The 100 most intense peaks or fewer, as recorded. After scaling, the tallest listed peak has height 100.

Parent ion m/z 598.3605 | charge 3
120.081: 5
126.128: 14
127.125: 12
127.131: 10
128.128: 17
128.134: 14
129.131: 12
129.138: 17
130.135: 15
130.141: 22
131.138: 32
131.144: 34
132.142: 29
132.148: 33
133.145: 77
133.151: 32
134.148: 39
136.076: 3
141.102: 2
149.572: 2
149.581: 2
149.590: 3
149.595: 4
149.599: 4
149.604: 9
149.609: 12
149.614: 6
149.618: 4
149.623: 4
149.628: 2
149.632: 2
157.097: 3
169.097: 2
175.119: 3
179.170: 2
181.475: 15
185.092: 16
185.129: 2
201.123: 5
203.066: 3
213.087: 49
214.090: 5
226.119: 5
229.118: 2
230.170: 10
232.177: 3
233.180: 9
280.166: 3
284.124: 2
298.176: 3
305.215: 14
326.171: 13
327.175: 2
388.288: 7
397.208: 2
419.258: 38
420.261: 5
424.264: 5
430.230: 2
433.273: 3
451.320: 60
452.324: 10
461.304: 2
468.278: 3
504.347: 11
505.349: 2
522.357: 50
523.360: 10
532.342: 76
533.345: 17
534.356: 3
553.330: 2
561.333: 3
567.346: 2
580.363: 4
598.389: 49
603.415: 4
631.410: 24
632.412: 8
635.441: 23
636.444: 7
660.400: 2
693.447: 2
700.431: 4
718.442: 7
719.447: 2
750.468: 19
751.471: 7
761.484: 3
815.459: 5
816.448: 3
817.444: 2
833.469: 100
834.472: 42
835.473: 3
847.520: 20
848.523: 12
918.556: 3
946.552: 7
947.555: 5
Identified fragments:
m/z 451.320: y1 +K[TMTpro]
m/z 522.357: y2 +A
m/z 635.441: y3 +L
m/z 750.468: y4 +D
m/z 847.520: y5 +P
m/z 424.264: y5^2
m/z 419.258: b1 +[TMTpro]-N
m/z 532.342: b2 +L
m/z 631.410: b3 +V
m/z 718.442: b4 +S
m/z 833.469: b5 +D
m/z 946.552: b6 +I
m/z 700.431: b4-H2O
m/z 815.459: b5-H2O
m/z 816.448: b5-NH3
m/z 504.347: a2
m/z 603.415: a3
m/z 918.556: a6
m/z 185.092: internal PD-CO
m/z 185.129: internal LA
m/z 201.123: internal DI-CO
m/z 203.066: internal SD
m/z 213.087: internal PD
m/z 229.118: internal DI
m/z 326.171: internal DIP
m/z 397.208: internal PDLA
m/z 305.215: cleaved tag
m/z 126.128: tag reporter
m/z 127.125: tag reporter
m/z 127.131: tag reporter
m/z 128.128: tag reporter
m/z 128.134: tag reporter
m/z 129.131: tag reporter
m/z 129.138: tag reporter
m/z 130.135: tag reporter
m/z 130.141: tag reporter
m/z 131.138: tag reporter
m/z 131.144: tag reporter
m/z 132.142: tag reporter
m/z 132.148: tag reporter
m/z 133.145: tag reporter
m/z 133.151: tag reporter
m/z 134.148: tag reporter
m/z 214.090: internal PD iso1
m/z 327.175: internal DIP iso1
m/z 420.261: b1 iso1
m/z 452.324: y1 iso1
m/z 505.349: a2 iso1
m/z 523.360: y2 iso1
m/z 533.345: b2 iso1
m/z 632.412: b3 iso1
m/z 636.444: y3 iso1
m/z 719.447: b4 iso1
m/z 751.471: y4 iso1
m/z 817.444: b5-NH3 iso1
m/z 834.472: b5 iso1
m/z 835.473: b5 iso2
m/z 848.523: y5 iso1
m/z 947.555: b6 iso1
Peptide call: [TMTpro]-NLVSDIPDLAK[TMTpro]
Probability: 99%
Also possible: none
Modifications: a TMTpro tag on the N-terminus and a TMTpro tag on K11; Elemental formula: C68[13C]14H139N15[15N]4O24; Calculated monoisotopic mass: 1792.0591 Da; Cleavages seen: 10 of 10; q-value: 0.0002; Organism: Mus musculus; Residues whose order the peaks leave open: none

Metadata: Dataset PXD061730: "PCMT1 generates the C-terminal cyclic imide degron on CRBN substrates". Species listed for the study: Homo sapiens and Mus musculus. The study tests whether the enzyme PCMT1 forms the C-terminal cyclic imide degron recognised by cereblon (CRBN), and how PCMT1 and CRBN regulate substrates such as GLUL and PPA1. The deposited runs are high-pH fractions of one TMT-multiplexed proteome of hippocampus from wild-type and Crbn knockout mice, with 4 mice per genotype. Conditions of this sample: run type: fraction series; material: hippocampus; tmt channels: wild type and Crbn knockout mice (4 each); fraction: 10. enzyme=trypsin. Run on Orbitrap Eclipse, fragmented with HCD.